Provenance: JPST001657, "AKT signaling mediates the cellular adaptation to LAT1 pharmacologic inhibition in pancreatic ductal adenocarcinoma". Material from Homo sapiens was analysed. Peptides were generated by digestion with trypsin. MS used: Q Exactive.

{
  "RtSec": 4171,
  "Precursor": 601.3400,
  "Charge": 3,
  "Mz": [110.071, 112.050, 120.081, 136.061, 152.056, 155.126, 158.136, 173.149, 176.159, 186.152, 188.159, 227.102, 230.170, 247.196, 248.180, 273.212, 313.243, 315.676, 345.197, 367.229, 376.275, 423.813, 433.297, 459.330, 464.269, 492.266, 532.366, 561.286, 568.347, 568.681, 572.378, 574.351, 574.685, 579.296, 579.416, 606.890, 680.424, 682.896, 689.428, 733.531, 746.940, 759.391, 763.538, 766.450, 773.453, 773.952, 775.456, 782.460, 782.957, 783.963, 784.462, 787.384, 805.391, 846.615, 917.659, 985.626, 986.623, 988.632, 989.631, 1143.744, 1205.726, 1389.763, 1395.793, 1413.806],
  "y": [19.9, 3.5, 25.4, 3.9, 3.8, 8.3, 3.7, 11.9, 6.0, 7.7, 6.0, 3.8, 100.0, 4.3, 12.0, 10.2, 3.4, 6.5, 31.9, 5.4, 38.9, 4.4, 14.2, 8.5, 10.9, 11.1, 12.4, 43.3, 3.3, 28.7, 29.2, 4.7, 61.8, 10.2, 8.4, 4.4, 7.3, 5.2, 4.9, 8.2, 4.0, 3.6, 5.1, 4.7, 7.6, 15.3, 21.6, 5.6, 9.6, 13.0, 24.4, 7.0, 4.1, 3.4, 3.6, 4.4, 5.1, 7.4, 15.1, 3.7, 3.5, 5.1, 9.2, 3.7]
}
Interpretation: [+229.1629]-DFS[+79.9663]PEALK[+229.1629]K[+229.1629] (99%)
Calculated mass: 1800.9995 Da
Error: -0.8 ppm
Protein: Eukaryotic translation initiation factor 3 subunit H (EIF3H, O15372)
Residues: 181-189
Neutral mass: 1800.998 Da
Peak annotations:
m/z 120.08: Imm-F
m/z 230.17: whole tag
m/z 345.20: b1
m/z 376.28: y1
m/z 423.81: y3^2+
m/z 459.33: y4^2+
m/z 464.27: a2
m/z 492.27: b2
m/z 561.29: b3-98
m/z 568.68: prec-98^3+
m/z 572.38: y6^2+
m/z 606.89: y7-98^2+
m/z 680.42: y8-98^2+
m/z 733.53: y2
m/z 787.38: b5-98
m/z 846.62: y3
m/z 917.66: y4
m/z 1143.74: y6